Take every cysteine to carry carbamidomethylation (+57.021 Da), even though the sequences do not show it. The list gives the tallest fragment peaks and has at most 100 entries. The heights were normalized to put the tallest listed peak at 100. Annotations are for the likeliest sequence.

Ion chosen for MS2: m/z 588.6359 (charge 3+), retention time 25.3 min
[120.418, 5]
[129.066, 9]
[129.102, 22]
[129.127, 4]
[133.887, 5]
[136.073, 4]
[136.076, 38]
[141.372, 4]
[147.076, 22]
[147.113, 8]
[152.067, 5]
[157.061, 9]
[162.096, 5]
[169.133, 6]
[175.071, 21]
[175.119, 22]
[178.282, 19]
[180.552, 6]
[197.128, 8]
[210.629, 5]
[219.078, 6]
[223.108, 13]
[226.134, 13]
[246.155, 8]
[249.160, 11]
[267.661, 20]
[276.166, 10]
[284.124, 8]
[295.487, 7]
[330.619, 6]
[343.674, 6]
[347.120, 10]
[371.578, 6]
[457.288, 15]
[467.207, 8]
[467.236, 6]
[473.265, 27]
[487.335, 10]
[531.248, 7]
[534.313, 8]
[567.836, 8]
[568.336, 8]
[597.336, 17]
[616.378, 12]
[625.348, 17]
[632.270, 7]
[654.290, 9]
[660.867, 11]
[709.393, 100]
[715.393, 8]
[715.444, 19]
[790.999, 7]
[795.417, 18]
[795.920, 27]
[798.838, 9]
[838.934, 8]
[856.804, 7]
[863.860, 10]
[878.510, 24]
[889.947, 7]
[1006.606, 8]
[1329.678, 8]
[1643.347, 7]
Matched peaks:
| m/z | ion |
|---|---|
| 175.12 | y1 +R |
| 246.16 | y2 +A |
| 487.34 | y4 +LK |
| 616.38 | y5 +E |
| 715.44 | y6 +V |
| 878.51 | y7 +Y |
| 1006.61 | y8 +K |
| 567.84 | y9^2 +Q |
| 625.35 | y10^2 +D |
| 660.87 | y11^2 +A |
| 709.39 | y12^2 +P |
| 795.42 | y14^2 +GD |
| 838.93 | y15^2 +S |
| 175.07 | b2 +SS |
| 347.12 | b4 +GD |
| 157.06 | b2-18 |
| 147.08 | a2 |
| 284.12 | int. DPA |
| 136.08 | imm(Y) |
| 568.34 | y9^2 isotope |
| 795.92 | y14^2 isotope |
Top hit: SSGDPADQKYVELKAR
Confidence: secure
Elemental formula: C75H122N22O27; Monoisotopic mass: 1762.8850 Da; Precursor error: +0.5 ppm; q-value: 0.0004; Protein match: Protein ElaB (elaB, P0AEH7); Residues: 27-42; Measured neutral mass: 1762.886 Da; Residues whose order the peaks leave open: G3-D4, L13-K14

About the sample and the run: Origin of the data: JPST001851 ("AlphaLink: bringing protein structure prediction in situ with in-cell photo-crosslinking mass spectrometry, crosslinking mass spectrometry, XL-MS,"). organism=Escherichia coli. The sample: run type: fraction series; strain: K12; material: cells; treatment: photo-leucine labelling and in-cell UV crosslinking; dose: 0.75 mM photo-leucine; time: 22 h growth; medium: M9 minimal medium with 0.2% glucose; extract: membrane fraction, crosslinked peptides enriched by SCX and SEC; fraction: SCX20_SEC10. Proteins were subjected to digestion with trypsin. Acquired on Orbitrap Fusion Lumos.